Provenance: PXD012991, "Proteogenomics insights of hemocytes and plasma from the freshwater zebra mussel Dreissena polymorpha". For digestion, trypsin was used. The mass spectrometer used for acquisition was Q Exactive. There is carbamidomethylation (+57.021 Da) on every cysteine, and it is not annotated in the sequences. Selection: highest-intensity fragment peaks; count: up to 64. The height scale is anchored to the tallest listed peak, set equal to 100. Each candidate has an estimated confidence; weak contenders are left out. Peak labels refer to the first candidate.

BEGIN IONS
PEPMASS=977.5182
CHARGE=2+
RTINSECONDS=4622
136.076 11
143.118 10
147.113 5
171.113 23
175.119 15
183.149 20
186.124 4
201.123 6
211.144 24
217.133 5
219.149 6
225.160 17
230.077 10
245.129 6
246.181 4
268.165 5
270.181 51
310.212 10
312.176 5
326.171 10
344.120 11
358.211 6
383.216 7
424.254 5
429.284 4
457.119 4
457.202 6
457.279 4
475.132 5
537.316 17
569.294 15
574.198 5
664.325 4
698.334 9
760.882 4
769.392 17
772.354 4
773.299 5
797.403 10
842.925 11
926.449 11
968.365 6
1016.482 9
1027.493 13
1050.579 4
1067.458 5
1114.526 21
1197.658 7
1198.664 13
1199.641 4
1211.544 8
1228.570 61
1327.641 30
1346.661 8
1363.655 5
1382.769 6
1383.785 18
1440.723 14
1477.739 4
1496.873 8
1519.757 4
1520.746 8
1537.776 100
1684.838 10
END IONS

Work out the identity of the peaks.
1537.776,y13
1228.570,y10
270.181,b3
1327.641,y11
211.144,int(PL)
171.113,b2
1114.526,y9
183.149,int(PL-CO)
769.392,y13^2+
175.119,y1
569.294,y4
1440.723,y12
1027.493,y8
842.925,y14^2+
926.449,y7
1684.838,y14
143.118,a2
310.212,int(PLV)
797.403,y6
698.334,y5
1520.746,y13-NH3
1211.544,y10-NH3
383.216,y3
245.129,int(FP)
358.211,int(FPL)
424.254,int(PLVN)
312.176,y2
217.133,int(FP-CO)
457.279,int(LVFP)
1519.757,y13-H2O
664.325,y11^2+
760.882,y13-NH3^2+

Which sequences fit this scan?
* GLVFPLVNSTEVEWAHR (0.90)

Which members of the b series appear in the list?
b2 and b3.

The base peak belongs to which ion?
Ion y13 is the peak at m/z 1537.776: the last 13 residues (PLVNSTEVEWAHR), charge 1+.

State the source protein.
Cytochrome c oxidase subunit 1 (COX1, A0A1P8NLX2), residues 562 to 578.

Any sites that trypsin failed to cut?
There are none.